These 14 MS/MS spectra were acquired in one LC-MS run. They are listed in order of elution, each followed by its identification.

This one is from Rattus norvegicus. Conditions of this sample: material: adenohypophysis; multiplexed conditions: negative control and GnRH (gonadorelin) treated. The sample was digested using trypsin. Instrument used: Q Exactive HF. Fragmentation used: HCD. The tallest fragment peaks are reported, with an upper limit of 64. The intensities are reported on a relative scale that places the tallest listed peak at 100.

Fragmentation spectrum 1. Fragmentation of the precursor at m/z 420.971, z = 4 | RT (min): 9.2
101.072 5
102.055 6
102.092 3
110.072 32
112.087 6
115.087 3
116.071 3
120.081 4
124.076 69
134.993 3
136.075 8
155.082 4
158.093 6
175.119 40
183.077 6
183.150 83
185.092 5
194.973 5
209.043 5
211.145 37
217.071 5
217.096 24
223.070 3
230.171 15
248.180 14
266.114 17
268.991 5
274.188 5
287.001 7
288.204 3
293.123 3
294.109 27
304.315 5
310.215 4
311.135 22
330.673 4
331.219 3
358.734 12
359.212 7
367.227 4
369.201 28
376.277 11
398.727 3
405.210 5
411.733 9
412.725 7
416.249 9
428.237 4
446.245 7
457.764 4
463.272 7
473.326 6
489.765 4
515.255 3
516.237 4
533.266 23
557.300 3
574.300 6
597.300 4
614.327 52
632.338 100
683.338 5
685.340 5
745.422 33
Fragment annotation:
376.277	y1 +K[+229.1629]
473.326	y2 +P
358.734	y4²⁺ +SR
416.249	y5²⁺ +D
489.765	y6²⁺ +M[+15.9949]
359.212	b1 +[+229.1629]-E
446.245	b2 +S
574.300	b3 +Q
457.764	y6-CH4SO²⁺
428.237	b2-H2O
685.340	b4-H2O
331.219	a1
101.072	immonium Q
102.055	immonium E
112.087	immonium R-NH3
230.171	intact tag
Candidate: [+229.1629]-ESQEM[+15.9949]DSRPK[+229.1629]
ID confidence: 90%
Not ruled out: nothing close
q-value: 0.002 | Protein: Adaptin ear-binding coat-associated protein 1 (Necap1, P69682) | Order taken from the database: S7-R8

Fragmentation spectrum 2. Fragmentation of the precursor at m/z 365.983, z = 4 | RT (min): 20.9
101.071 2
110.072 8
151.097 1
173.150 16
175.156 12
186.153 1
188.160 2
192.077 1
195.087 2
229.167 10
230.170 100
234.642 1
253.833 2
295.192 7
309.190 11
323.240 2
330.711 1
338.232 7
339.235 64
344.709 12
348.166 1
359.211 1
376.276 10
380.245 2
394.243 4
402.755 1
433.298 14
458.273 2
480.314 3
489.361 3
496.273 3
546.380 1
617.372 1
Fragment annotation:
376.276	y1 +K[+229.1629]
433.298	y2 +G
546.380	y3 +I
480.314	b2 +[+229.1629]-HL
617.372	b3 +H
309.190	b3²⁺
344.709	b4²⁺ +A
394.243	b5²⁺ +V
458.273	b6²⁺ +Q
339.235	a1
101.071	immonium Q
110.072	immonium H
230.170	intact tag
Candidate: [+229.1629]-HLHAVQIGK[+229.1629]
ID confidence: 99%
Not ruled out: nothing close
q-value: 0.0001 | Protein: Sortilin-related receptor (Sorl1, P0DSP1) | Order taken from the database: H1-L2

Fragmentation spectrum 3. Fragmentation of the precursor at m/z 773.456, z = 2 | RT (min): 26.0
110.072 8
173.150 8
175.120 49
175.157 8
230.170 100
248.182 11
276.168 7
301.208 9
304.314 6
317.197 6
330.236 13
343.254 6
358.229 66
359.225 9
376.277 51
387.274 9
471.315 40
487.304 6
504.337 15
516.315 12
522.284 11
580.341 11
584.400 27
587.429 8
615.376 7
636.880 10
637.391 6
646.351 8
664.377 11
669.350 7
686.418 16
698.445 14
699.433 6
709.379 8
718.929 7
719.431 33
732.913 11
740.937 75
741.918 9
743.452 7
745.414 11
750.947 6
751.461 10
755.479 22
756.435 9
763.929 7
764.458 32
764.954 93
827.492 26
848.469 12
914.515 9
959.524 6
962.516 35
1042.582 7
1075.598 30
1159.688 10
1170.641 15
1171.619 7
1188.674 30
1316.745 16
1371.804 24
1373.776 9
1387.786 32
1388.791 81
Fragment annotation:
376.277	y1 +K[+229.1629]
504.337	y2 +Q
719.431	y4 +SQ
848.469	y5 +E
962.516	y6 +N
1075.598	y7 +L
1188.674	y8 +L
358.229	b1 +[+229.1629]-Q
471.315	b2 +L
584.400	b3 +L
698.445	b4 +N
827.492	b5 +E
914.515	b6 +S
1042.582	b7 +Q
1170.641	b8 +Q
487.304	y2-NH3
615.376	y3-NH3
330.236	a1
764.458	p-H2O²⁺
764.954	p-NH3²⁺
230.170	intact tag
Candidate: [+229.1629]-QLLNESQQK[+229.1629]
ID confidence: 99%
Not ruled out: nothing close
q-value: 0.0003 | Order taken from the database: none

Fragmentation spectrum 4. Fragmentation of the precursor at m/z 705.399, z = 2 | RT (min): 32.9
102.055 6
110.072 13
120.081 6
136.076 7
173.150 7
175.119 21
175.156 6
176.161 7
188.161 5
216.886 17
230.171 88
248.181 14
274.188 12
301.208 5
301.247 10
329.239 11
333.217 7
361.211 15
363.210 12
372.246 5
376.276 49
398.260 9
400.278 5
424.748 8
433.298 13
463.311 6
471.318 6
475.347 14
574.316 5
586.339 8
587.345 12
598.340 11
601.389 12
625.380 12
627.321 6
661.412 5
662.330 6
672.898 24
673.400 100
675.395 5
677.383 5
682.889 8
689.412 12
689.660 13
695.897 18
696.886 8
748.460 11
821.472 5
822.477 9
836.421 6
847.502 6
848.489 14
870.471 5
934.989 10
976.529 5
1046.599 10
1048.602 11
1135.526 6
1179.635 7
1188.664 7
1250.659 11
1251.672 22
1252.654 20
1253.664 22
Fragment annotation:
376.276	y1 +K[+229.1629]
601.389	y4 +PGA
748.460	y5 +F
329.239	b1 +[+229.1629]-V
400.278	b2 +A
598.340	b4-CH4SO
301.247	a1
673.400	p-CH4SO²⁺
696.886	p-NH3²⁺
120.081	immonium F
230.171	intact tag
Candidate: [+229.1629]-VAM[+15.9949]DFPGAK[+229.1629]
ID confidence: 90%
Not ruled out: nothing close
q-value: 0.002 | Protein: Aminomethyltransferase (Amt, Q5XI85) | Order taken from the database: M3-D4, P6-A8

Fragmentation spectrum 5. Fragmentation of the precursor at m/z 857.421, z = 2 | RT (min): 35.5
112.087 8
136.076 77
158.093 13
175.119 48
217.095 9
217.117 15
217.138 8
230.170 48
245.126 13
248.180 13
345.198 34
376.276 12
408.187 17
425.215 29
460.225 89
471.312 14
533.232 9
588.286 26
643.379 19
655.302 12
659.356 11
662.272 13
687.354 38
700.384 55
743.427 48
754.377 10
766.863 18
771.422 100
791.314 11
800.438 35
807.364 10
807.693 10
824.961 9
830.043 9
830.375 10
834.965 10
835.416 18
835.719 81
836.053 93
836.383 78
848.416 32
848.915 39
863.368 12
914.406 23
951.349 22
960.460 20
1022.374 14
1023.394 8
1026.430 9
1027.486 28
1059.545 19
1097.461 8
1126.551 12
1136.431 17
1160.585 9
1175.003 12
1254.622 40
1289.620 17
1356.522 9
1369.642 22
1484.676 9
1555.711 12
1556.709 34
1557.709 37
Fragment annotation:
175.119	y1 +R
425.215	y3 +YS
655.302	y5 +TE
754.377	y6 +V
914.406	y7 +C[+57.0215]
1027.486	y8 +L
1126.551	y9 +V
1254.622	y10 +Q
1369.642	y11 +D
345.198	b1 +[+229.1629]-D
460.225	b2 +D
588.286	b3 +Q
687.354	b4 +V
800.438	b5 +L
960.460	b6 +C[+57.0215]
1059.545	b7 +V
1160.585	b8 +T
1289.620	b9 +E
158.093	y1-NH3
245.126	y2-NH3
408.187	y3-NH3
659.356	a4
848.416	p-H2O²⁺
848.915	p-NH3²⁺
112.087	immonium R-NH3
136.076	immonium Y
230.170	intact tag
Candidate: [+229.1629]-DDQVLC[+57.0215]VTEYSR
ID confidence: 99%
Not ruled out: nothing close
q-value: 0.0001 | Protein: Laminin subunit alpha 3 (Lama3, A0A1B0GWM3) | Order taken from the database: Y10-S11

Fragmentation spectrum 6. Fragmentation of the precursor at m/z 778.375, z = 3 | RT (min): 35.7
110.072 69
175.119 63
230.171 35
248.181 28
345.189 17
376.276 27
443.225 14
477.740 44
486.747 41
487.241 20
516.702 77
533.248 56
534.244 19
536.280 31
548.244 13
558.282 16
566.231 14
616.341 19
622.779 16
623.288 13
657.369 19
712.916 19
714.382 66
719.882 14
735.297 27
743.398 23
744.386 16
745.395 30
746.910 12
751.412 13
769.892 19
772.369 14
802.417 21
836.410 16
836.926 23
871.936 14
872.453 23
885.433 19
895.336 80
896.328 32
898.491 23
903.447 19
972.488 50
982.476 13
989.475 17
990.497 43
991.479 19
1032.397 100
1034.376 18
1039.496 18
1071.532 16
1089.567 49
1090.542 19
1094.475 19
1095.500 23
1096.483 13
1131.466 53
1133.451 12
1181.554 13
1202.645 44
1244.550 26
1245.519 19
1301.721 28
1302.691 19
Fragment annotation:
175.119	y1 +R
533.248	y4 +GWD
895.336	y7 +C[+57.0215]SD
1032.397	y8 +H
516.702	y8²⁺
1131.466	y9 +V
566.231	y9²⁺
1244.550	y10 +L
622.779	y10²⁺
745.395	b5
802.417	b6 +G
990.497	b8 +TS
1089.567	b9 +V
1202.645	b10 +L
1301.721	b11 +V
972.488	b8-H2O
772.369	p-H2O³⁺
110.072	immonium H
230.171	intact tag
Candidate: [+229.1629]-AVSEEGTSVLVHC[+57.0215]SDGWDR
ID confidence: 99%
Not ruled out: nothing close
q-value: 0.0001 | Protein: Myotubularin related protein 7 (Mtmr7, A0A8I6GGY0) | Order taken from the database: A1-E5, T7-S8, C13-D15, G16-D18

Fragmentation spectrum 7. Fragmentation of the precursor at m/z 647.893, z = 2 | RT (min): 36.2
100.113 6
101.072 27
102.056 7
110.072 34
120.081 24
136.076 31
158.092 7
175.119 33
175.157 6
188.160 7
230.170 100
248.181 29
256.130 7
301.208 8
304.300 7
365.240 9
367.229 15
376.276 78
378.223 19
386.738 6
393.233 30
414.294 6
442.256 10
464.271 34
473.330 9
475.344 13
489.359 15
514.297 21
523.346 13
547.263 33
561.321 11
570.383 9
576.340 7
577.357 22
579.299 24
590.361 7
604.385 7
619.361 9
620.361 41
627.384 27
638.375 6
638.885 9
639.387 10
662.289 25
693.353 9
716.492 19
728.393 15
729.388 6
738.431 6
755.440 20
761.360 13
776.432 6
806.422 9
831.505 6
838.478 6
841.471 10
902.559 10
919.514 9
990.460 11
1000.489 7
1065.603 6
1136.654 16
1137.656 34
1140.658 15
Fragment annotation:
376.276	y1 +K[+229.1629]
489.359	y2 +L
716.492	y4 +NI
831.505	y5 +D
902.559	y6 +A
393.233	b1 +[+229.1629]-Y
464.271	b2 +A
579.299	b3 +D
693.353	b4 +N
806.422	b5 +I
919.514	b6 +L
365.240	a1
638.885	p-H2O²⁺
639.387	p-NH3²⁺
136.076	immonium Y
230.170	intact tag
Candidate: [+229.1629]-YADNILK[+229.1629]
ID confidence: 95%
Not ruled out: nothing close
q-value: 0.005 | Order taken from the database: none

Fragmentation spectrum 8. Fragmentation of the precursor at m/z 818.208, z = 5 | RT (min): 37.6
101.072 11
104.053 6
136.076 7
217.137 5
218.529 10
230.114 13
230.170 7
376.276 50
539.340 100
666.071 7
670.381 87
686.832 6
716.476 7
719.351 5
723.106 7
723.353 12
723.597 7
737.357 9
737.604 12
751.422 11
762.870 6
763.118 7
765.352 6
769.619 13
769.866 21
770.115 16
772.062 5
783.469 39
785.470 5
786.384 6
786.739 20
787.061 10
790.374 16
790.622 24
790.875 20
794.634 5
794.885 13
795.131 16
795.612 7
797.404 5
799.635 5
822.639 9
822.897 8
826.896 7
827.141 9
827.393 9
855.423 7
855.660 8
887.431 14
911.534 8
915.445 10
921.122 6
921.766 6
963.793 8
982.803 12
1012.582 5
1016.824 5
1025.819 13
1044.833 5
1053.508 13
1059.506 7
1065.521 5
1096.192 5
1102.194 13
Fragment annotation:
376.276	y1 +K[+229.1629]
539.340	y2 +Y
670.381	y3 +M
783.469	y4 +L
911.534	y5 +Q
1012.582	y6 +T
887.431	y13²⁺
751.422	b9²⁺
772.062	b15³⁺
921.122	b19³⁺
963.793	b20³⁺ +Q
982.803	b21³⁺ +G
1025.819	b22³⁺ +E
1059.506	b23³⁺ +T
1102.194	b24³⁺ +Q
762.870	y11-H2O²⁺
230.114	int. TQ
101.072	immonium Q
104.053	immonium M
136.076	immonium Y
230.170	intact tag
Candidate: [+229.1629]-VRPAC[+57.0215]TDK[+229.1629]DYFYTHTAC[+57.0215]DTQGETQLMYK[+229.1629]
ID confidence: 90%
Not ruled out: nothing close
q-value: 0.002 | Protein: Endosome/lysosome-associated apoptosis and autophagy regulator 1 (Elapor1, B2RYC5) | Order taken from the database: V1-D9, Y10-T15, A16-T19

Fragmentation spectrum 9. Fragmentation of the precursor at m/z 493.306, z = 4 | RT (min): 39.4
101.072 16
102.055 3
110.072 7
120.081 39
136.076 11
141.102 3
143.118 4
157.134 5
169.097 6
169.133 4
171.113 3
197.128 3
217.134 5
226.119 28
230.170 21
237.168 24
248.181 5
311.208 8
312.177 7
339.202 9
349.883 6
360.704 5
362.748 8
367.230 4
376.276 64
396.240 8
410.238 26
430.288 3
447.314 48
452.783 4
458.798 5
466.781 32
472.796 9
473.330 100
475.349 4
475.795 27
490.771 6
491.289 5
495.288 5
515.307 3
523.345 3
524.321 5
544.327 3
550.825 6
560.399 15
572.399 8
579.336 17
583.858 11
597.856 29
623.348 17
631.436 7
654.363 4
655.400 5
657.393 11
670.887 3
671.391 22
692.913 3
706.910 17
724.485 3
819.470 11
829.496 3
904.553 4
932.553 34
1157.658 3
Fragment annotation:
376.276	y1 +K[+229.1629]
473.330	y2 +P
237.168	y2²⁺
572.399	y3 +V
367.230	b1 +[+229.1629]-H
495.288	b2 +Q
623.348	b3 +Q
312.177	b3²⁺
360.704	b4²⁺ +P
819.470	b5 +V
410.238	b5²⁺
932.553	b6 +L
466.781	b6²⁺
515.307	b7²⁺ +P
550.825	b8²⁺ +A
1157.658	b9 +G
579.336	b9²⁺
904.553	a6
141.102	int. PA-CO
143.118	int. GL-CO
169.097	int. PA
169.133	int. PV-CO
171.113	int. GL
197.128	int. PV
226.119	int. QP
339.202	int. LPAG
101.072	immonium Q
110.072	immonium H
230.170	intact tag
Candidate: [+229.1629]-HQQPVLPAGLQVPK[+229.1629]
ID confidence: 99%
Not ruled out: nothing close
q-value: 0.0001 | Protein: Exosome complex component 10 (Exosc10, D4A1X2) | Order taken from the database: L10-Q11

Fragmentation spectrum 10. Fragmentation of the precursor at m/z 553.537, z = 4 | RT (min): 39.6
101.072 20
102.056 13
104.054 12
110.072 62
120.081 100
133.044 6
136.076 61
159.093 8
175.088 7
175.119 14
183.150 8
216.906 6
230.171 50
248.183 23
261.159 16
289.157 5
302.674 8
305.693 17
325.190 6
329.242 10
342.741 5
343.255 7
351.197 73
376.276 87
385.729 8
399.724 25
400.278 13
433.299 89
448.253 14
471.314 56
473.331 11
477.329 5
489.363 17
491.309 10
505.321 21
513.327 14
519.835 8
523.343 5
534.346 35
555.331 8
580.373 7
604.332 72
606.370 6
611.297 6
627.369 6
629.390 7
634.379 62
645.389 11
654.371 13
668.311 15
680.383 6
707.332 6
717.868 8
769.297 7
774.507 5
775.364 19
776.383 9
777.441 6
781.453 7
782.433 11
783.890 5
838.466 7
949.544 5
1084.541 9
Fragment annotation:
376.276	y1 +K[+229.1629]
433.299	y2 +G
534.346	y3 +T
777.441	y5 +DQ
329.242	b1 +[+229.1629]-V
400.278	b2 +A
471.314	b3 +A
634.379	b4 +Y
781.453	b5 +F
838.466	b6 +G
1084.541	b8 +MD
611.297	b9²⁺ +H
668.311	b10²⁺ +N
717.868	b11²⁺ +V
775.364	b12²⁺ +D
645.389	y4-NH3
707.332	y11-NH3²⁺
101.072	immonium Q
104.054	immonium M
110.072	immonium H
120.081	immonium F
136.076	immonium Y
230.171	intact tag
Candidate: [+229.1629]-VAAYFGMDHNVDQTGK[+229.1629]
ID confidence: 99%
Not ruled out: nothing close
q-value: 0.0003 | Protein: R3H domain containing 2 (R3hdm2, A0A0G2K4E8) | Order taken from the database: M7-D8

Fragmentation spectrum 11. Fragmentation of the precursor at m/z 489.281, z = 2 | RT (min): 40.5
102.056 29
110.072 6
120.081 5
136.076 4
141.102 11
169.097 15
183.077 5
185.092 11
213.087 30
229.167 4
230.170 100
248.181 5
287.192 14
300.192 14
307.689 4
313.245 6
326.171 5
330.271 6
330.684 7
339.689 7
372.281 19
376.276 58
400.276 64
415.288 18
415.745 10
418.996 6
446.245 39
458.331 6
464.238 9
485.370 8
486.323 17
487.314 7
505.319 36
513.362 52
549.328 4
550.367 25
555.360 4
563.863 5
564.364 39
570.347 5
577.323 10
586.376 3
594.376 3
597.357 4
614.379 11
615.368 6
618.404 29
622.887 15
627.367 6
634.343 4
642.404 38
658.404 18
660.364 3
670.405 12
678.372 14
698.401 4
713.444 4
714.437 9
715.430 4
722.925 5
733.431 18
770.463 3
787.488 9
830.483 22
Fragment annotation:
300.192	y3 +PAL
464.238	b2 +[+229.1629]-SM[+15.9949]
577.323	b3 +L
678.372	b4 +T
597.357	y6-CH4SO
660.364	b4-H2O
549.328	a3
230.170	intact tag
Candidate: [+229.1629]-SM[+15.9949]LTPAL
ID confidence: 90%
Not ruled out: nothing close
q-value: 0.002 | Protein: Serine hydrolase RBBP9 (Rbbp9, O88350) | Order taken from the database: S1-M2, P5-L7
Likely also present: [+229.1629]-GLLEAGK[+229.1629]PDLEK[+229.1629] (4+), giving y1 376.276, b2 400.276, y2 505.319, b3 513.362, y3 618.404, b4 642.404, b5 713.444, y4 733.431, b6 770.463, y5 830.483

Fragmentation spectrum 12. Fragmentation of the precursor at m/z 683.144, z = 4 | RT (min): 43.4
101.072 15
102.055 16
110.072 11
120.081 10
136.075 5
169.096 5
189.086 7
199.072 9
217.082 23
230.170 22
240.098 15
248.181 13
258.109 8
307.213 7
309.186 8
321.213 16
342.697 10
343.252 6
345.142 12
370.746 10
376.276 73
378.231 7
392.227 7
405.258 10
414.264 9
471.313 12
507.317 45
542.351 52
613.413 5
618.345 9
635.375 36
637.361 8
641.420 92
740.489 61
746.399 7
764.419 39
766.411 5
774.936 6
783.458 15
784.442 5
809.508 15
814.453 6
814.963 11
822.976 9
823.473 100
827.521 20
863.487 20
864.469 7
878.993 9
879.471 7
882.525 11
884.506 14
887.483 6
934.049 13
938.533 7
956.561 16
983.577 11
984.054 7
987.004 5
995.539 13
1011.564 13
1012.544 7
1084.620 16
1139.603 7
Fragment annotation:
376.276	y1 +K[+229.1629]
507.317	y2 +M
635.375	y3 +Q
764.419	y4 +E
863.487	y5 +V
823.473	y10²⁺
995.539	y13²⁺ +SEQ
343.252	b1 +[+229.1629]-L
471.313	b2 +Q
542.351	b3 +A
641.420	b4 +V
740.489	b5 +V
827.521	b6 +S
956.561	b7 +E
1084.620	b8 +Q
884.506	b12²⁺
983.577	b14²⁺ +VV
618.345	y3-NH3
814.963	y10-NH3²⁺
878.993	y11-NH3²⁺
809.508	b6-H2O
189.086	int. SE-CO
199.072	int. SE-H2O
217.082	int. SE
240.098	int. EQ-H2O
258.109	int. EQ
345.142	int. SEQ
783.458	int. PNK[+229.1629]DV
882.525	int. PNK[+229.1629]DVV
101.072	immonium Q
102.055	immonium E
230.170	intact tag
Candidate: [+229.1629]-LQAVVSEQPNK[+229.1629]DVVEQMK[+229.1629]
ID confidence: 99%
Not ruled out: nothing close
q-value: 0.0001 | Protein: Kinectin 1 (Ktn1, A0A8I6A4W2) | Order taken from the database: P9-D12

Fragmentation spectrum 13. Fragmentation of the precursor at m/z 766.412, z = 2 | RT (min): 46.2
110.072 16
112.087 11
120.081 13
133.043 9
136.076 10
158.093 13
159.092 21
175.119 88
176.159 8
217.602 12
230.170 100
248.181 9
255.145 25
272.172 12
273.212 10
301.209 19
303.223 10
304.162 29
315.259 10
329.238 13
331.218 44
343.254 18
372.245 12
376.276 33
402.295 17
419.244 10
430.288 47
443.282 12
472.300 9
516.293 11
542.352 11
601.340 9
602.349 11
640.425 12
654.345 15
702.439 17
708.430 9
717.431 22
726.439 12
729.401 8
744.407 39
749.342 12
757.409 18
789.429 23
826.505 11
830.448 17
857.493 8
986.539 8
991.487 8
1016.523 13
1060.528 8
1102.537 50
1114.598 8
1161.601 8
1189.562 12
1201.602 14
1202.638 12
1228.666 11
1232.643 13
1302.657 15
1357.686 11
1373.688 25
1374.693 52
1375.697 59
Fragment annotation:
175.119	y1 +R
304.162	y2 +E
1102.537	y8
1201.602	y9 +V
331.218	b1 +[+229.1629]-T
430.288	b2 +V
640.425	b4 +PL
826.505	b5 +W
986.539	b6 +C[+57.0215]
1228.666	b8 +LE
158.093	y1-NH3
303.223	a1
402.295	a2
757.409	p-H2O²⁺
112.087	immonium R-NH3
133.043	immonium C(cam)
159.092	immonium W
230.170	intact tag
Candidate: [+229.1629]-TVPLWC[+57.0215]LEER
ID confidence: 99%
Not ruled out: nothing close
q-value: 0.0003 | Protein: Breast cancer anti-estrogen resistance protein 3 homolog (Bcar3, D3ZAZ5) | Order taken from the database: P3-L4, L7-E8

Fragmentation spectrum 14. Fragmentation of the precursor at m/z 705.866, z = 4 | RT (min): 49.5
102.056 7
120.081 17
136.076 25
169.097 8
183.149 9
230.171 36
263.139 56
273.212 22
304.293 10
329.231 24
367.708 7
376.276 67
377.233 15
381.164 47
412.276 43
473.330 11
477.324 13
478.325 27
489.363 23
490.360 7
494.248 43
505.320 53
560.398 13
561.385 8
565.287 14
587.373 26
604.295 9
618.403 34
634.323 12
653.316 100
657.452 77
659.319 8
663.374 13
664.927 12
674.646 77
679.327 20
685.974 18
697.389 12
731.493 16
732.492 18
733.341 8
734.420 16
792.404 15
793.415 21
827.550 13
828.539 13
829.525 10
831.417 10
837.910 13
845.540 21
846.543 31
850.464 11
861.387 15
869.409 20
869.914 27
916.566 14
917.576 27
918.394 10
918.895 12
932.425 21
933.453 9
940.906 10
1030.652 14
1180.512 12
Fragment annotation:
376.276	y1 +K[+229.1629]
489.363	y2 +L
560.398	y3 +A
657.452	y4 +P
329.231	y4²⁺
827.550	y6 +GL
604.295	b3 +[+229.1629]-QDM
733.341	b4 +E
861.387	b5 +Q
932.425	b6 +A
1180.512	b8 +M[+15.9949]T
102.056	immonium E
230.171	intact tag
Candidate: [+229.1629]-QDMEQAM[+15.9949]TPSEMANALGLPALK[+229.1629]
ID confidence: 85%
Not ruled out: [+229.1629]-QDMEQAMTPSEM[+15.9949]ANALGLPALK[+229.1629] (prob. 5%)
Positional isomers that this scan does not fully resolve.
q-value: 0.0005 | Protein: ADP-ribosylation factor-like protein 1 (Arl1, P61212) | Order taken from the database: Q1-M3, M7-T8, P9-L16, G17-L18